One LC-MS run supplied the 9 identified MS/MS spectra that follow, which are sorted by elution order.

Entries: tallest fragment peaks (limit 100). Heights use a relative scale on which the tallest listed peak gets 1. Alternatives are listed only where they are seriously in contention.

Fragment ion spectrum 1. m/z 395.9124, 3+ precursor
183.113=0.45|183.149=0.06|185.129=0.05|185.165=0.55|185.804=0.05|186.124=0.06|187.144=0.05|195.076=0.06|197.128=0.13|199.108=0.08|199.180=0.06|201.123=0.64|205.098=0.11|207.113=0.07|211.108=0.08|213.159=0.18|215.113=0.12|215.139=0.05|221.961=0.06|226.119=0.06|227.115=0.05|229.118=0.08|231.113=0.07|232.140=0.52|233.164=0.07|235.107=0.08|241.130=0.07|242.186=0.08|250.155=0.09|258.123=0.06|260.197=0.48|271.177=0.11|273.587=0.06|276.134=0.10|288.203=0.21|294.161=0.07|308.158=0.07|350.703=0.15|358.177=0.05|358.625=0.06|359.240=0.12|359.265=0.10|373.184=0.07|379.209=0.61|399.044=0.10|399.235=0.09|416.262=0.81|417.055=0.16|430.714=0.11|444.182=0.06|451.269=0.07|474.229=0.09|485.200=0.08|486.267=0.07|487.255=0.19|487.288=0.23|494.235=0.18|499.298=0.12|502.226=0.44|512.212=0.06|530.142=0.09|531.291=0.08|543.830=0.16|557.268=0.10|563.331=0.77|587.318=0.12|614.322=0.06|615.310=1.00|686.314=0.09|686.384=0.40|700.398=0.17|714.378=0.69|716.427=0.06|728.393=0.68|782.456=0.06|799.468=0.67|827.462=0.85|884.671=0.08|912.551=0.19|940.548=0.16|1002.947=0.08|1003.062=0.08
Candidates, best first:
1. VLTRDEIVLK - 0.99
Modified residues: none
Molecular formula: C53H96N14O16
Fragment annotation:
y(2): 260.20
y(3): 359.27
y(8)++: 487.29
y(9)++: 543.83
b(2): 213.16
b(6): 714.38
b(7): 827.46
y(2)-H2O: 242.19
a(2): 185.17
a(6): 686.38
a(7): 799.47
int(TRD): 373.18
int(LTRD): 486.27
int(TRDE): 502.23

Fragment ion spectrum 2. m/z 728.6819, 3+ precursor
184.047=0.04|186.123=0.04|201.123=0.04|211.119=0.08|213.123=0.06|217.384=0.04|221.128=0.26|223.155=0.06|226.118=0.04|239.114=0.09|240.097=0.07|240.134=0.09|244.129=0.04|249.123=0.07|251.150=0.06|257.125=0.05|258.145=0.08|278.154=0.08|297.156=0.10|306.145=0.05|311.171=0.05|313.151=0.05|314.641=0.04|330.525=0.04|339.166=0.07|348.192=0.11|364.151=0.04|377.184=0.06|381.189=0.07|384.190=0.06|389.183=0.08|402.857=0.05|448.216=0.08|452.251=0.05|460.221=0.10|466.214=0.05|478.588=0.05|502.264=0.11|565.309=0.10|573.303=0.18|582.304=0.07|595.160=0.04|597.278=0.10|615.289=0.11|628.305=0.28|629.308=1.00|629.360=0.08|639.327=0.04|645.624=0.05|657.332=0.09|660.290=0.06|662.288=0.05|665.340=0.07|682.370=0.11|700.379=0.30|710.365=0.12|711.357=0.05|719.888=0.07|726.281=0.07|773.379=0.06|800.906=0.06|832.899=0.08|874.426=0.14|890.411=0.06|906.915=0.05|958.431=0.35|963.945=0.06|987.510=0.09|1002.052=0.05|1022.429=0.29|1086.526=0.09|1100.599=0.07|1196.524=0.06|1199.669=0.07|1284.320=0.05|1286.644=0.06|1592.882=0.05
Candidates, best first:
1. GVTFDSGGISLKPAQGM[Oxidation]DEMK - 0.85
Modified residues: oxidation on M17
Molecular formula: C92H150N24O33S2
Fragment annotation:
y(2): 278.15
y(6): 726.28
y(9): 1022.43
y(16)++: 832.90
y(17)++: 890.41
y(18)++: 963.95
b(3): 258.15
y(3)-H2O: 389.18
y(9)-CH4SO: 958.43
y(10)-CH4SO: 1086.53
y(12)-CH4SO: 1286.64
y(16)-CH4SO++: 800.91
b(3)-H2O: 240.13
b(12)-NH3++: 573.30
b(14)-NH3++: 657.33
Probably mixed in: QQVIITLPDGSER (2+, m/z 728.40): b(2) 257.13, y(4) 448.22, y(6) 660.29, y(7) 773.38, y(8) 874.43, y(9) 987.51, y(10) 1100.60, y(11) 1199.67

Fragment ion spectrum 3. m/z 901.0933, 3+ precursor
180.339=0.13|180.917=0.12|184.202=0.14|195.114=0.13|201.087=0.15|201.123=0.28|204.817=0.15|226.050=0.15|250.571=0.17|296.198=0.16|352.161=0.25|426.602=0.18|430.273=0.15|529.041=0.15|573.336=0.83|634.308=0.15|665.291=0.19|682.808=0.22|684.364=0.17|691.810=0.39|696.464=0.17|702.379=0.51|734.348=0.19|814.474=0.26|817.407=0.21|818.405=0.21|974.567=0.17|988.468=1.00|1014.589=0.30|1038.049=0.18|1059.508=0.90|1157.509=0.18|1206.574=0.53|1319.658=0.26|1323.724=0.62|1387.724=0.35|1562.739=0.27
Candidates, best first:
1. ISIKDDDNHTGADLFAGNDEPITSR - 0.90
Modified residues: none
Molecular formula: C113H177N33O44
Fragment annotation:
y(5): 573.34
y(6): 702.38
y(7): 817.41
y(9): 988.47
y(10): 1059.51
y(11): 1206.57
y(12): 1319.66
y(15): 1562.74
b(2): 201.12
b(13)++: 691.81
y(6)-H2O: 684.36
b(3)-H2O: 296.20
b(13)-H2O++: 682.81
y(7) M+1: 818.41

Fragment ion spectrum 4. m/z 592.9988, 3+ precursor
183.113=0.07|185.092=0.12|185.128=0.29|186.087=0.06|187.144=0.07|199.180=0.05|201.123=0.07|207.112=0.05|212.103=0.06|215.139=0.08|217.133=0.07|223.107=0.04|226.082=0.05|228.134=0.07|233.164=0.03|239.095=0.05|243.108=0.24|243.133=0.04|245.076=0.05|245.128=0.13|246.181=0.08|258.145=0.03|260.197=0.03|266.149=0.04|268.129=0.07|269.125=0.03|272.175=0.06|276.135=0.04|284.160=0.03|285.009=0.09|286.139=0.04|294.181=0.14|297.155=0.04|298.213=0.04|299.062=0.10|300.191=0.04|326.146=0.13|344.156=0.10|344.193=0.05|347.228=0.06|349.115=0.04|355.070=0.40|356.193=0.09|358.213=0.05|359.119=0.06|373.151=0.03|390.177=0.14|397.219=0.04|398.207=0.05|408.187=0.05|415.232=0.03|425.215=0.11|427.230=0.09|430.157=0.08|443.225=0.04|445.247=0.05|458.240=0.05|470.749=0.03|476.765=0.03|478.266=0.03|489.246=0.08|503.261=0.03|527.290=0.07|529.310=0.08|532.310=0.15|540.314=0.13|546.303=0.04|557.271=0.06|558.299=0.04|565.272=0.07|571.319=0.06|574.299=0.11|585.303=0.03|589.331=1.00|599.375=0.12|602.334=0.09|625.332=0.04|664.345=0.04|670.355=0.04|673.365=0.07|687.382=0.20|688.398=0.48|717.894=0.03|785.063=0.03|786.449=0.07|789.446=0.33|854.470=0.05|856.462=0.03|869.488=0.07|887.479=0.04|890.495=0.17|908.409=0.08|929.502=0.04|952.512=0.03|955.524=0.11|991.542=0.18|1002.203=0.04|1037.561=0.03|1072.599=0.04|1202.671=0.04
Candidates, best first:
1. IAINQFVTTTVGGQTVK - 0.99
Modified residues: none
Molecular formula: C79H133N21O25
Fragment annotation:
y(2): 246.18
y(3): 347.23
y(5): 532.31
y(6): 589.33
y(7): 688.40
y(8): 789.45
y(9): 890.50
y(10): 991.54
b(2): 185.13
b(3): 298.21
b(5): 540.31
b(6): 687.38
b(7): 786.45
y(5)-NH3++: 258.15
y(6)-H2O: 571.32
y(11)-H2O: 1072.60
b(6)-NH3: 670.36
b(8)-H2O: 869.49
int(GGQ): 243.11
int(GGQT): 344.16
int(INQ): 356.19
int(NQF): 390.18
int(AINQ): 427.23
int(NQFV): 489.25
int(INQF): 503.26

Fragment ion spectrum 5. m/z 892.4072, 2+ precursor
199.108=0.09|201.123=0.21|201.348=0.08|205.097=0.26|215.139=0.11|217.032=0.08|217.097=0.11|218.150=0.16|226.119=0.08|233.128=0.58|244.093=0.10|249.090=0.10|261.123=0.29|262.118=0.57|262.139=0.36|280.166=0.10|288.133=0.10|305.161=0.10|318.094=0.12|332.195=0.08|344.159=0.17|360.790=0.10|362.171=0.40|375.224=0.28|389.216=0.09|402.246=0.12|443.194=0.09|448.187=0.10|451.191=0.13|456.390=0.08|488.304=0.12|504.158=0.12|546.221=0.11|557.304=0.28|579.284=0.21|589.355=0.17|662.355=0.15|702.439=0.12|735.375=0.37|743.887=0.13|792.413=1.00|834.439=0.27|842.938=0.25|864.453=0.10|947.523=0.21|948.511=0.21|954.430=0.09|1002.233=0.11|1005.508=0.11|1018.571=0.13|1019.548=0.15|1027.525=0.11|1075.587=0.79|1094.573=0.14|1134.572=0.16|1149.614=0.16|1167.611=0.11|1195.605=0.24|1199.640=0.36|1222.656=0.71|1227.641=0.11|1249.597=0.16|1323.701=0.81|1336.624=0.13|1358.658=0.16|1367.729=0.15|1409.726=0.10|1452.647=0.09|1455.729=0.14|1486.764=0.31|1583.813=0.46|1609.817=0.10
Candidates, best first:
1. FGGADSDDADMLTLIDK - 0.99
Modified residues: none
Molecular formula: C75H118N18O30S
Fragment annotation:
y(2): 262.14
y(3): 375.22
y(4): 488.30
y(5): 589.36
y(6): 702.44
y(8): 948.51
y(9): 1019.55
y(10): 1134.57
y(11): 1249.60
y(12): 1336.62
b(2): 205.10
b(3): 262.12
b(5): 448.19

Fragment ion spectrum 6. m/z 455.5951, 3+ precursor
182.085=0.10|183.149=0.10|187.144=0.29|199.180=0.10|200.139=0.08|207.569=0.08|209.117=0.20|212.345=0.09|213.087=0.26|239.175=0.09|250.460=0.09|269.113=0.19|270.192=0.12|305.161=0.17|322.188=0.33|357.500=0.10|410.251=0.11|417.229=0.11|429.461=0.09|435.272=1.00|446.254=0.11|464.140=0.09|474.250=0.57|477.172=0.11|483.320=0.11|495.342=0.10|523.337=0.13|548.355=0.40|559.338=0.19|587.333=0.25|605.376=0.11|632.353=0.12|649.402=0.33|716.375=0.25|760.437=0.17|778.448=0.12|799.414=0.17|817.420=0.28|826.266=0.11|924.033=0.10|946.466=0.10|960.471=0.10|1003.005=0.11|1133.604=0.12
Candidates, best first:
1. RIM[Oxidation]GLETILFR - 0.99
Modified residues: oxidation on M3
Molecular formula: C61H105N17O16S
Fragment annotation:
y(2): 322.19
y(3): 435.27
y(4): 548.36
y(5): 649.40
y(6): 778.45
b(2): 270.19
b(3): 417.23
b(3)++: 209.12
b(4): 474.25
b(5): 587.33
b(6): 716.38
b(7): 817.42
y(2)-NH3: 305.16
y(6)-H2O: 760.44
b(4)-CH4SO: 410.25
b(5)-CH4SO: 523.34
b(7)-H2O: 799.41
a(4): 446.25
a(5): 559.34

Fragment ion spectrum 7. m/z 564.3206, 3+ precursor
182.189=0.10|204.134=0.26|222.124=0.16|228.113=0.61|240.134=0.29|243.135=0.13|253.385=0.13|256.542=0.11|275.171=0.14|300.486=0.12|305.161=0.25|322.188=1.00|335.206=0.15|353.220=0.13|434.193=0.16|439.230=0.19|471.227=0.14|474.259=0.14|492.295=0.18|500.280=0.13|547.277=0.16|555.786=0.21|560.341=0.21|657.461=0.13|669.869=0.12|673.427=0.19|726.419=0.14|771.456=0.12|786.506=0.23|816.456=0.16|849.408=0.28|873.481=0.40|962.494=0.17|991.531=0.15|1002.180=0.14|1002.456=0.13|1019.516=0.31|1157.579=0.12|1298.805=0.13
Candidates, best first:
1. [Gln->pyro-Glu]-QKLSQAEHLLATLAGK - 0.90
Modified residues: cyclisation to pyroglutamate on the N-terminus
Molecular formula: C75H127N21O23
Fragment annotation:
y(2): 204.13
y(3): 275.17
y(6): 560.34
y(7): 673.43
y(8): 786.51
y(13)++: 669.87
y(14)++: 726.42
b(2): 240.13
b(3): 353.22
b(2)-H2O: 222.12
b(3)-H2O: 335.21

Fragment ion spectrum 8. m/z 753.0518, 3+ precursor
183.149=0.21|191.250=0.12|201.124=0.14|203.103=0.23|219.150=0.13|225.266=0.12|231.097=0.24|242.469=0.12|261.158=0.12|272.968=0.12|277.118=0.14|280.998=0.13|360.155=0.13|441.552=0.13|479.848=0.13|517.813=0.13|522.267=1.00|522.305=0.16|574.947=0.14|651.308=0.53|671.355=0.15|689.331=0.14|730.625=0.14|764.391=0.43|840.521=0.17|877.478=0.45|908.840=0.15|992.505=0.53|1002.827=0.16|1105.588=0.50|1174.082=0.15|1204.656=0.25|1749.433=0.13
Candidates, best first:
1. TEM[Oxidation]FETGIKVIDLLEPYSR - 0.90
Modified residues: oxidation on M3
Molecular formula: C101H161N23O33S
Fragment annotation:
y(4): 522.27
y(5): 651.31
y(6): 764.39
y(7): 877.48
y(8): 992.51
y(9): 1105.59
y(10): 1204.66
b(2): 231.10
a(2): 203.10
int(FE): 277.12

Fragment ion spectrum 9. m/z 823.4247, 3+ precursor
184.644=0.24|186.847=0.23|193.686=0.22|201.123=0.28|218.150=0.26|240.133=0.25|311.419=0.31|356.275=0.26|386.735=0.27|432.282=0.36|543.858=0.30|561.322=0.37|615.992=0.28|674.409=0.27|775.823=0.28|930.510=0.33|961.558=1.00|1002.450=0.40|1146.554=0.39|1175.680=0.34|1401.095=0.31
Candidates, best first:
1. GEM[Oxidation]GPDKLSAYQTLSTVLETLAK - 0.90
Modified residues: oxidation on M3
Molecular formula: C107H178N26O38S
Fragment annotation:
y(2): 218.15
y(4): 432.28
y(5): 561.32
y(6): 674.41
y(9): 961.56
y(11): 1175.68
b(10): 1002.45
y(2)-NH3: 201.12

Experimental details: The sample is from Chlorobaculum tepidum TLS. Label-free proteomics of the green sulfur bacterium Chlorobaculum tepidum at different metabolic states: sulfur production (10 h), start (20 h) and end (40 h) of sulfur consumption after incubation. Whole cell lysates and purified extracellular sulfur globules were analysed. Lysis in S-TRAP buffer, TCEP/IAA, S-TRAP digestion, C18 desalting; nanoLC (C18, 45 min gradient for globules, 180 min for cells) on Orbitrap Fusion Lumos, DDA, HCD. Enzymatic digestion was performed using trypsin. For these spectra the fragmentation method was HCD.